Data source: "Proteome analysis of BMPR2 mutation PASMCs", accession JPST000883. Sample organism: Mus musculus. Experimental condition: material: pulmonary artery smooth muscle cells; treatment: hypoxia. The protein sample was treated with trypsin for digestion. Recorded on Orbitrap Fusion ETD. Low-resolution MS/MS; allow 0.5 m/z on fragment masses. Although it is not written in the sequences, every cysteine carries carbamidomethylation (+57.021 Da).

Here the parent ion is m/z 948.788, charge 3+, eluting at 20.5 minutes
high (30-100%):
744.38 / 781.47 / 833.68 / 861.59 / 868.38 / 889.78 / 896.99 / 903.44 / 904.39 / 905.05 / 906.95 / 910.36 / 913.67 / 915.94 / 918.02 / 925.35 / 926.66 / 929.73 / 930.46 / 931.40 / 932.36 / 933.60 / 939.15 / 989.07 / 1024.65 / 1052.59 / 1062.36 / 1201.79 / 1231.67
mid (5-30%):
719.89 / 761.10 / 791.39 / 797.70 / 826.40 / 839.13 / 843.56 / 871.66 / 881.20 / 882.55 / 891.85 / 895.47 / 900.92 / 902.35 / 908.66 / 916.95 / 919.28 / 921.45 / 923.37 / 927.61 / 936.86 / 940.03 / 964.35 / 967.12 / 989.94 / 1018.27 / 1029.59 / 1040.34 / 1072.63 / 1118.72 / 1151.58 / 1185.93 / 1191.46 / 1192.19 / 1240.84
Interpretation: ISEIPNRDGHATDEEKLASTSSCAQK (0.90)
Modified residues: only the fixed ones | Molecular formula: C115H190N36O46S | Monoisotopic mass: 2843.3356 Da | Bonds covered: 7 of 25 | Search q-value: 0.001 | Protein: Transforming acidic coiled-coil-containing protein 1 (Tacc1, Q6Y685) | Residues: 490-515 | Neutral mass: 2843.342 Da | Order not shown by the fragments: I1-I4, P5-R7, G9-D13, E14-K16, L17-A18, T20-K26
Fragment assignments:
- y13++, 719.89
- y7, 781.47
- y8, 868.38
- b16++, 896.99
- y9-H2O, 921.45
- b8, 925.35
- b18++, 989.07
- y19++, 1018.27
- y10, 1052.59
- y22++, 1201.79